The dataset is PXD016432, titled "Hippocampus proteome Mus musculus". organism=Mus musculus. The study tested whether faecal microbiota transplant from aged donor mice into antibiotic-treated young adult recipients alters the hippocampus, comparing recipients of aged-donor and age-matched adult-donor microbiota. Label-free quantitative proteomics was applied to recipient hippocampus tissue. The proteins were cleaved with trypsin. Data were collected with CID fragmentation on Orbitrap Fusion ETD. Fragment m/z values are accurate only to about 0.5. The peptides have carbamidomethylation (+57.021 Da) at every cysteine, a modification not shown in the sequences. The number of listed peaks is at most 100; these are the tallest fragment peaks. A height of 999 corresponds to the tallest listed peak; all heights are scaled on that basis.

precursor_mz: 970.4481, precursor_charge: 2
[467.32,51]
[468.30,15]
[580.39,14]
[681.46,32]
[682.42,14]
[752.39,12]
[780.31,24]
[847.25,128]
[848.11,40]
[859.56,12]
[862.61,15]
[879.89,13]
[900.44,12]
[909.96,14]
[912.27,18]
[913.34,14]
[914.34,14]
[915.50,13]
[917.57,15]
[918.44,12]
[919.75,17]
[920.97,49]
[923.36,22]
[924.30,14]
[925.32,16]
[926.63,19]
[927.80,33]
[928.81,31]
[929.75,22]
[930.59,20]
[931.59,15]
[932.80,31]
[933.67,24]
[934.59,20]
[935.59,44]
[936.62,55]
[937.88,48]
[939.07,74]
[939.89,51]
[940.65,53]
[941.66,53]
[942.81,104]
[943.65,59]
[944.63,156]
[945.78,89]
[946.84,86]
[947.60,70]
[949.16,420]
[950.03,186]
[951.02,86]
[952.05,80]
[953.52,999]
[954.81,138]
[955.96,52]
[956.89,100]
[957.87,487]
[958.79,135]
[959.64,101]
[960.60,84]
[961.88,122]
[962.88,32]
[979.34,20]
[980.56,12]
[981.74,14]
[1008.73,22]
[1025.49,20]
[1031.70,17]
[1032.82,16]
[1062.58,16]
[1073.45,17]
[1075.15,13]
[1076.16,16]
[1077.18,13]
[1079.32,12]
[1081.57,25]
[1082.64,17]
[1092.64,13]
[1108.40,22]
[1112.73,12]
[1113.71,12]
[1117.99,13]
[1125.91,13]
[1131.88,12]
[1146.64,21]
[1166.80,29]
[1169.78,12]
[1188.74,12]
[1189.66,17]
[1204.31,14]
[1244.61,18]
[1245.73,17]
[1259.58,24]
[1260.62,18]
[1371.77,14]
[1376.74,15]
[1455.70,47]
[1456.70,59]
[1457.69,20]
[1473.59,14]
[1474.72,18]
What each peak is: 467.32 -> y3+ +YER, 681.46 -> y5+ +TI, 1081.57 -> y9+, 847.25 -> y14++, 1259.58 -> b11+, 1455.70 -> b13-H2O+, 468.30 -> y3+ isotope, 682.42 -> y5+ isotope, 1082.64 -> y9+ isotope, 1260.62 -> b11+ isotope
Sequence: [Carbamyl]-GFPGYMYTDLATIYER, 0.40